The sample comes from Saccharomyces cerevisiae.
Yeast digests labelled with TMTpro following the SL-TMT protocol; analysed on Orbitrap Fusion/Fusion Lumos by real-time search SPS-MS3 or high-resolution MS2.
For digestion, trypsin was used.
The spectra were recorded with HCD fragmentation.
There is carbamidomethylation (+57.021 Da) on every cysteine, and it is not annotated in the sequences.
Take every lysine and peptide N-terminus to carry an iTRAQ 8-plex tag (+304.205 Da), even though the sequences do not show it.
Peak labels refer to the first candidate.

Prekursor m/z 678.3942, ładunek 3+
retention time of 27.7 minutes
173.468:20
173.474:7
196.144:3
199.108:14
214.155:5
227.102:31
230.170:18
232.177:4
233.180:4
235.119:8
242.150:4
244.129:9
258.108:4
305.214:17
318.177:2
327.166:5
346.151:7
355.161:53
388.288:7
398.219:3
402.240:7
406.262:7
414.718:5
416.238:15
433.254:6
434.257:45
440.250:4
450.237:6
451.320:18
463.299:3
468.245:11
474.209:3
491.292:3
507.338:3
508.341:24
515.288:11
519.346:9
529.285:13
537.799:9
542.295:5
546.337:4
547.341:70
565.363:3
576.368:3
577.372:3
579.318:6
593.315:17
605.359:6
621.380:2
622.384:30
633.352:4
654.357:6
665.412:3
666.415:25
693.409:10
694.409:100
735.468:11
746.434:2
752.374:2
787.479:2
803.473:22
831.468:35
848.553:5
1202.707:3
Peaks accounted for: 451.320 y1+ +K, 508.341 y2+ +G, 622.384 y3+ +N, 735.468 y4+ +I, 848.553 y5+ +L, 1202.707 y8+ +PEQ, 434.257 b1+ +E, 547.341 b2+ +L, 694.409 b3+ +F, 831.468 b4+ +H, 416.238 b4++, 529.285 b6++ +PE, 593.315 b7++ +Q, 605.359 y3-NH3+, 406.262 a1+, 519.346 a2+, 666.415 a3+, 803.473 a4+, 199.108 PE-CO internal, 214.155 QL-CO internal, 227.102 PE internal, 235.119 HP internal, 242.150 QL internal, 258.108 EQ internal, 355.161 PEQ internal, 398.219 LFH internal, 468.245 PEQL internal, 305.214 whole tag
Candidates, best first: {"ELFHPEQLINGK": 0.99}
Modified residues: only the fixed ones
Molecular formula: C79[13C]14H149N23[15N]2O25
Precursor error: +2.0 ppm
Share of listed intensity explained: 75%
Precursor neutral mass: 2032.161 Da
Residues the ladder does not order: P5-E6